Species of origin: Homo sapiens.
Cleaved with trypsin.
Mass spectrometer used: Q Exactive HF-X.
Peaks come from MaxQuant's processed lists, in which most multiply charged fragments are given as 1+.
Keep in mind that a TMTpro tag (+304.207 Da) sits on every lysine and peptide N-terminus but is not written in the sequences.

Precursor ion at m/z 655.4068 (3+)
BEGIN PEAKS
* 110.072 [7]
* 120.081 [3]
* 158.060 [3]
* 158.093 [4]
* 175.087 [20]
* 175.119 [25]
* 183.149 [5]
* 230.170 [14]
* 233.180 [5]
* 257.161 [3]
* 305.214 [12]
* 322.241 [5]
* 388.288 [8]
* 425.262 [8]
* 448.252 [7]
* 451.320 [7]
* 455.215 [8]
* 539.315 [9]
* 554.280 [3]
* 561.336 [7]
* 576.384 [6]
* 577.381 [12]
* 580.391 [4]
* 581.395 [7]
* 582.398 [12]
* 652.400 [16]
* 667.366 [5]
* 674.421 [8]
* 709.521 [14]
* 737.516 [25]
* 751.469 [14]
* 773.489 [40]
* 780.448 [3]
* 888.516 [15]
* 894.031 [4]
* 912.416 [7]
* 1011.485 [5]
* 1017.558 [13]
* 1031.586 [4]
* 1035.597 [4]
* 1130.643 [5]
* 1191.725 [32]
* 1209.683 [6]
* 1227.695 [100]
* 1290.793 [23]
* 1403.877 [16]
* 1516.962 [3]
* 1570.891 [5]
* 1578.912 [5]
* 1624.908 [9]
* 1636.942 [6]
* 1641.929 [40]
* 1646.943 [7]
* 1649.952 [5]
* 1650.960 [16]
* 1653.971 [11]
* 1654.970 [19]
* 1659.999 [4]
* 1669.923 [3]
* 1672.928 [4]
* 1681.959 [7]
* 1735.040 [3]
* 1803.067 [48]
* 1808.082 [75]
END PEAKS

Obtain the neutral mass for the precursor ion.
It is 1963.199 Da, since (m/z − 1.00728) × 3 gives that value.

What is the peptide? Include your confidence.
1. KPIEDVLLSSVR | high, 99%

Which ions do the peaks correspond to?
ion	m/z
y11	1227.695
y7	773.489
b5	1191.725
y1	175.119
b1	737.516
b6	1290.793
b7	1403.877
y8	888.516
a1	709.521
y9	1017.558
intact tag	305.214
internal PIED	455.215
y6	674.421
y4	448.252
y5	561.336
y11-H2O	1209.683
y10	1130.643
internal PIEDVL	667.366
y1-NH3	158.093
internal PIEDV	554.280
b8	1516.962
y2-NH3	257.161

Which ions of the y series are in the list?
y1, y4, y5, y6, y7, y8, y9, y10 and y11.

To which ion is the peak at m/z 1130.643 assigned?
The signal at m/z 1130.643 corresponds to y10, namely the last 10 residues (IEDVLLSSVR), charge 1+.

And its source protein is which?
Phosducin-like protein 3 (PDCL3, Q9H2J4), residues 214 to 225.

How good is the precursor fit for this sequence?
Calculation gives m/z 655.4060, hence an error of +1.2 ppm.